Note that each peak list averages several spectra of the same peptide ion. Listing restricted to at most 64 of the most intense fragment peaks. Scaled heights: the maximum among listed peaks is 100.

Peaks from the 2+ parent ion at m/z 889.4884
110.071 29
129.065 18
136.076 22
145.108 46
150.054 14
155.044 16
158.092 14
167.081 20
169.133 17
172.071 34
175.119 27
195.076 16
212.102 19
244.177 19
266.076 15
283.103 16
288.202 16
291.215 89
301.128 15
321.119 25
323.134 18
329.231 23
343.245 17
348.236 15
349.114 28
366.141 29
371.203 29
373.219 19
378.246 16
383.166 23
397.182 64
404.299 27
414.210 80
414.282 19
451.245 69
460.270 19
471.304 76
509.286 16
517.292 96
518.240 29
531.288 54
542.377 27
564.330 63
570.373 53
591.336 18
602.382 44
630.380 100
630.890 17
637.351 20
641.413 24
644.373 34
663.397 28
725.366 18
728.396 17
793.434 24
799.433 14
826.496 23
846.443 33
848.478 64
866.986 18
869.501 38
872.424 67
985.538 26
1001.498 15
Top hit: [iTRAQ4plex]-ALMGLYHGQVLC[Carbamidomethyl]K[iTRAQ4plex] [high]
Modifications: an iTRAQ 4-plex tag on the N-terminus, carbamidomethylation on C12 and an iTRAQ 4-plex tag on K13
Share of listed intensity explained: 40%
Cleavages seen: 10 of 12
Peak assignments: H immonium 110.07, Y immonium 136.08, tag ion 145.11, y1 291.22, b2 329.23, int LYH 414.21, y2 451.25, b3 460.27, b4 517.29, y3 564.33, a5 602.38, b5 630.38, y4 663.40, b6 793.43, y6 848.48, y7 985.54

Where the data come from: Species sampled: Plasmodium falciparum. Fragmentation technique: HCD.